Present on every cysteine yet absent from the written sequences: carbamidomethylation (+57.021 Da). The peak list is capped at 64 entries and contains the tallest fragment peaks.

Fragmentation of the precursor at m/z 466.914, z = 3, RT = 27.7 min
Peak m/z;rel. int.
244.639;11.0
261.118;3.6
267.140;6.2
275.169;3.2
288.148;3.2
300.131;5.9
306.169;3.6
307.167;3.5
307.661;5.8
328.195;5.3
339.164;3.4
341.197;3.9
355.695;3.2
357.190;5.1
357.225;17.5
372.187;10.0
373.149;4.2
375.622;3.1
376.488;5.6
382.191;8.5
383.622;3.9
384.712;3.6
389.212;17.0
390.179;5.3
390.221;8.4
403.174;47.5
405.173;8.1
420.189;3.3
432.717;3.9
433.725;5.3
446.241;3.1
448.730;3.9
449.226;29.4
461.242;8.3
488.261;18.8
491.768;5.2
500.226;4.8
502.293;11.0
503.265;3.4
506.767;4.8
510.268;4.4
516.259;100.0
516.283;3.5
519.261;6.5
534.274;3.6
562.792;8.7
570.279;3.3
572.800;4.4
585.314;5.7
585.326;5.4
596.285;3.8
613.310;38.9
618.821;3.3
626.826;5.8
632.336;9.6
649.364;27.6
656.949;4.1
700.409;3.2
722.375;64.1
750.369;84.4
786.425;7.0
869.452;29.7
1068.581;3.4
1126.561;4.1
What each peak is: 275.169 y2 | 389.212 y4 | 502.293 y5 | 649.364 y6 | 786.425 y7 | 288.148 b2 | 403.174 b3 | 516.259 b4 | 613.310 b5 | 750.369 b6 | 449.226 b7++ | 534.274 b9++ | 562.792 b10++ | 372.187 y4-NH3 | 632.336 y6-NH3 | 433.725 y8-NH3++ | 596.285 b5-NH3 | 488.261 a4 | 585.314 a5 | 722.375 a6 | 461.242 parent-NH3+++
Proposed sequence: MRDIPHFIGGQK [high]
Bonds covered: 9 of 11
Protein: methylmalonate-semialdehyde dehydrogenase (CoA acylating) (iolA, A0A0H3C960)
Position in protein: 2-13
Neutral mass: 1397.720 Da
Residues the ladder does not order: M1-R2, Q11-K12

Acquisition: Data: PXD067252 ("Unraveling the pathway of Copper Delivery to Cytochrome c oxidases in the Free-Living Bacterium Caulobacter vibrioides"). The analysed material came from Caulobacter vibrioides NA1000. Sample conditions: strain: NA1000; material: whole cells. Proteins were cut into peptides with trypsin. Instrument = timsTOF Pro.